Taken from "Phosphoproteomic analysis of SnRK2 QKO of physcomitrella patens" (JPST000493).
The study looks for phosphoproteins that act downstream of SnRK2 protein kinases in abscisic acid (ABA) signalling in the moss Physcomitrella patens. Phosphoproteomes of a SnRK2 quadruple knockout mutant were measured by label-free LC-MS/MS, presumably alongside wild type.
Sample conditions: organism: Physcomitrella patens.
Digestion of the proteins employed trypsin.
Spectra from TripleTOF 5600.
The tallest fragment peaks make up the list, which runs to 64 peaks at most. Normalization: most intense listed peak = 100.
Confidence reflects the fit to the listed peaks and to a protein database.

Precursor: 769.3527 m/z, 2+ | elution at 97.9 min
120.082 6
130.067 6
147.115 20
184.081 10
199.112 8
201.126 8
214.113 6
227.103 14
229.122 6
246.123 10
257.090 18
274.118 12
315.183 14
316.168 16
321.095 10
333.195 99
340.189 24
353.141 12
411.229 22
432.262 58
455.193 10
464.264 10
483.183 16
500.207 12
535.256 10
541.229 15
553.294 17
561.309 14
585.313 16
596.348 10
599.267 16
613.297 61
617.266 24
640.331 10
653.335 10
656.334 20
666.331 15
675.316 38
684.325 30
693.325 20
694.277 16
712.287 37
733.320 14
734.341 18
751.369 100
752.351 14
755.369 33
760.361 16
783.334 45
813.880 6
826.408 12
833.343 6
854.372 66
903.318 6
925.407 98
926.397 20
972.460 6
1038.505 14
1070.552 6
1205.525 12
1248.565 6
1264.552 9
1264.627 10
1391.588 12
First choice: WSPELAAAC[Trioxidation]EVWK
Certainty: 90%
Alternatives: nothing close
Modifications: trioxidation on C9
Measured neutral mass: 1536.691 Da
Peaks accounted for: [(147.115, "y1"), (333.195, "y2"), (432.262, "y3"), (561.309, "y4"), (712.287, "y5"), (783.334, "y6"), (854.372, "y7"), (925.407, "y8"), (1038.505, "y9"), (274.118, "b2"), (500.207, "b4"), (613.297, "b5"), (684.325, "b6"), (755.369, "b7"), (826.408, "b8"), (1205.525, "b11"), (1391.588, "b12"), (315.183, "y2-H2O"), (316.168, "y2-NH3"), (694.277, "y5-H2O"), (666.331, "b6-H2O"), (246.123, "a2"), (656.334, "a6"), (760.361, "p-H2O^2+"), (227.103, "int. PE"), (340.189, "int. PEL"), (553.294, "int. PELAAA")]